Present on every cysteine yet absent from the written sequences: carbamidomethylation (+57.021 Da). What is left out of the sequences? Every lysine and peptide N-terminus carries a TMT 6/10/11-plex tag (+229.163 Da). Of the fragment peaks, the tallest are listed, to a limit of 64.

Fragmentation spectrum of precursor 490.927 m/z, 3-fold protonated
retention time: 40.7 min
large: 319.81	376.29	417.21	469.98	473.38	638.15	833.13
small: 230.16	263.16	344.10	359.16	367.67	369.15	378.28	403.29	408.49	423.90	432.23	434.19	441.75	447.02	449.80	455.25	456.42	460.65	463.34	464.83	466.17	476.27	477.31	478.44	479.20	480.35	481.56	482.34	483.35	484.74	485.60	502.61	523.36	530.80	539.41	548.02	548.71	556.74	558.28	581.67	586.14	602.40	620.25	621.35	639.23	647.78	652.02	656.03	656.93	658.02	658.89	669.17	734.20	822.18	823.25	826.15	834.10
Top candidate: DAGTCVDFK (prob. 85%); else SCQEVFDK (prob. 5%)
The evidence is split between these peptides.
Molecular formula: C58[13C]8H105N13[15N]2O20S | Bonds covered: 5 of 8 | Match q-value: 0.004 | Protein match: Collagen alpha-3(VI) chain (Col6a3, E9PWQ3) | Residues: 3233-3241 | Protein's organism: Mus musculus | Stretches of unproven order: D1-G3, T4-C5
Fragment annotation for the first candidate: 417.21 = b6(2+), 376.29 = y1, 638.15 = y3, 319.81 = y3(2+), 473.38 = b3, 833.13 = b6, 734.20 = b5, 367.67 = b5(2+), 639.23 = y3 M+1, 369.15 = y4(2+), 834.10 = b6 M+1, 620.25 = y3-H2O, 523.36 = y2, 621.35 = y3-H2O M+1

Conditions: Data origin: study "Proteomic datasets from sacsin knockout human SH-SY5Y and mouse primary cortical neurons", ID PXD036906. The sample was obtained from Mus musculus. Proteins were digested with trypsin. The method of fragmentation was CID. Expect fragment mass errors of up to 0.5 m/z.